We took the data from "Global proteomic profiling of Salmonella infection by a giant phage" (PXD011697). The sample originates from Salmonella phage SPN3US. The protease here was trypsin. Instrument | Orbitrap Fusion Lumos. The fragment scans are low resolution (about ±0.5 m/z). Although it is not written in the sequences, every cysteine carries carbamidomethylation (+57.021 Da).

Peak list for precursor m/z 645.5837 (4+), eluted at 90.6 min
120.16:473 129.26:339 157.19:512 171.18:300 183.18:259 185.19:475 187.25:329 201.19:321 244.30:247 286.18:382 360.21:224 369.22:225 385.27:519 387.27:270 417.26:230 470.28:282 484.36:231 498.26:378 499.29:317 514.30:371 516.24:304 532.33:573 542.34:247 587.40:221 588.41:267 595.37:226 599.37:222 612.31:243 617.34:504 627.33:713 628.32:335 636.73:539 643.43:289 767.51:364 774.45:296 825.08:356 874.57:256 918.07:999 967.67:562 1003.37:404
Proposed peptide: IAENFAVWDFRLDKDELGEIAK (good)
Modified residues: none; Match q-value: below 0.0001; Measured neutral mass: 2578.306 Da
Ions assigned:
| m/z | ion |
|---|---|
| 120.16 | immonium F |
| 157.19 | a2 |
| 185.19 | b2 |
| 286.18 | a3 |
| 612.31 | y6-H2O or y15(3+) |
| 767.51 | y13(2+) |
| 825.08 | y14(2+) |
| 874.57 | y8 |
| 918.07 | y15(2+) |
| 967.67 | y16(2+) |
| 1003.37 | y17(2+) |